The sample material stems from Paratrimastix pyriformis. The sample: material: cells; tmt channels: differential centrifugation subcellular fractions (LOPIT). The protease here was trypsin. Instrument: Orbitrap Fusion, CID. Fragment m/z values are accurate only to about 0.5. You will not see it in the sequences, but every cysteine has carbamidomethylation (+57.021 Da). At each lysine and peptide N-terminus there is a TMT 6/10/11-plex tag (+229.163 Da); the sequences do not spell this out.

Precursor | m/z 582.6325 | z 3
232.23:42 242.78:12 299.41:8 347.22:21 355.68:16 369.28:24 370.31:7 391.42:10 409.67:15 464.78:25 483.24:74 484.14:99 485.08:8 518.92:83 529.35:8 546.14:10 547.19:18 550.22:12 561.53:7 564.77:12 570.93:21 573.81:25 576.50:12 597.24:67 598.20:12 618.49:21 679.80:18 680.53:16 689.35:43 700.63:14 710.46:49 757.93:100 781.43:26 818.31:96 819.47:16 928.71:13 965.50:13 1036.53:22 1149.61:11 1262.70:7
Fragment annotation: 232.23 is y2 +GR, 347.22 is y3 +D, 484.14 is y4 +H, 242.78 is y4²⁺, 597.24 is y5 +L, 299.41 is y5²⁺, 710.46 is y6 +L, 355.68 is y6²⁺, 781.43 is y7 +A, 391.42 is y7²⁺, 928.71 is y8 +F, 464.78 is y8²⁺, 564.77 is y10²⁺ +AE, 547.19 is b3 +AMD, 618.49 is b4 +A, 689.35 is b5 +A, 818.31 is b6 +E, 409.67 is b6²⁺, 965.50 is b7 +F, 483.24 is b7²⁺, 1036.53 is b8 +A, 518.92 is b8²⁺, 1149.61 is b9 +L, 1262.70 is b10 +L, 700.63 is b11²⁺ +H, 757.93 is b12²⁺ +D, 485.08 is y4 iso1, 598.20 is y5 iso1, 819.47 is b6 iso1
Assignment: AMDAAEFALLHDGR
Probability: 99%
Formula: C73[13C]4H121N20[15N]O23S | Error: -0.7 ppm | Share of listed intensity explained: 86% | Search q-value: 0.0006 | Protein match: 40S ribosomal protein S12 (PAPYR_5805, A0ABQ8UL29) | Position in protein: 33-46 | Organism: Paratrimastix pyriformis | Precursor neutral mass: 1744.876 Da | Order not fixed by the main ion series: A1-D3, G13-R14